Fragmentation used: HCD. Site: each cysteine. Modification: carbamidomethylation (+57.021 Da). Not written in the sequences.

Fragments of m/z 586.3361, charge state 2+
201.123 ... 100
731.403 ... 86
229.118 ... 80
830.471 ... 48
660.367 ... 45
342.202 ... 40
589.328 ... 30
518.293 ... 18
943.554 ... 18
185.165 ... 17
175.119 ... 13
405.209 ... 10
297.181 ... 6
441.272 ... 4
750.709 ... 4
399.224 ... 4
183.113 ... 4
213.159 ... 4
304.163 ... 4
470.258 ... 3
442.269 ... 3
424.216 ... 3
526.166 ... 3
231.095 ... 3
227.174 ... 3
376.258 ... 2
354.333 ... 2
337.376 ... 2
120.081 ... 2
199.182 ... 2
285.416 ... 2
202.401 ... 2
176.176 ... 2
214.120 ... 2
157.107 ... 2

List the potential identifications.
{"DIIVAAALTER": "very strong"}

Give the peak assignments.
y1 = 175.119, y2 = 304.163, y3 = 405.209, y4 = 518.293, y5 = 589.328, y6 = 660.367, y7 = 731.403, y8 = 830.471, y9 = 943.554, b2 = 229.118, b3 = 342.202, b4 = 441.272, y1-H2O = 157.107, a2 = 201.123, internal IV-CO = 185.165, internal II-CO = 199.182, internal IV = 213.159, internal AAA = 214.120, internal II = 227.174, internal TE = 231.095

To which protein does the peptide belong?
Probable serine carboxypeptidase CPVL (CPVL, Q9H3G5), residues 388 to 398.

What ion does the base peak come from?
m/z 201.123 is identified as a2, representing the first 2 residues (DI), charge 1+, minus CO.